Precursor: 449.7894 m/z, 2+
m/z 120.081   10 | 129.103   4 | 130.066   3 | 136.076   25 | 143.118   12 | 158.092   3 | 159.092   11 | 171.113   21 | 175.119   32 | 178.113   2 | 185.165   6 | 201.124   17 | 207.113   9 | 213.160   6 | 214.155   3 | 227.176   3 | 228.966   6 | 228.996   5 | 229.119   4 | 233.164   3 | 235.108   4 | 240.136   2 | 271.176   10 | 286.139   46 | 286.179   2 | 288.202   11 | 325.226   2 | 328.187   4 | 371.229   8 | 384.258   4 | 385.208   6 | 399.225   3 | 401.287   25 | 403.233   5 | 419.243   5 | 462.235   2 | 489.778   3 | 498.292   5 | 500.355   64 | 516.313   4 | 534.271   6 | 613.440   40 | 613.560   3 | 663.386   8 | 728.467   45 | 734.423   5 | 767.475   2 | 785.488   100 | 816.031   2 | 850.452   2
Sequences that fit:
#1 LGDIVILR - 99%
Chemical formula: C41H75N11O11
Monoisotopic mass: 897.5648 Da
Precursor error: -0.6 ppm
Intensity explained: 78%
Bonds covered: 7 of 7
Neutral mass: 897.564 Da
Ions assigned: y1 (175.119) | y2 (288.202) | y3 (401.287) | y4 (500.355) | y5 (613.440) | y6 (728.467) | y7 (785.488) | b2 (171.113) | b3 (286.139) | b4 (399.225) | b5 (498.292) | y1-NH3 (158.092) | y2-NH3 (271.176) | y3-NH3 (384.258) | y7-H2O (767.475) | a2 (143.118) | a4 (371.229) | int(IV-CO) (185.165) | int(DI-CO) (201.124) | int(IV) (213.160) | int(IL) (227.176) | int(DI) (229.119) | int(DIV) (328.187) | int(GDIV) (385.208)
Another precursor seems to contribute: YAFLLDR (2+, m/z 449.24): b2 (235.108) | y3 (403.233) | y4 (516.313) | y5 (663.386) | y6 (734.423)

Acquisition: The sample: organism: Metallosphaera javensis; material: whole cells; treatment: none (host monoculture). Peptides were produced with trypsin as the protease. Instrument: Orbitrap Exploris 480; fragmentation: HCD.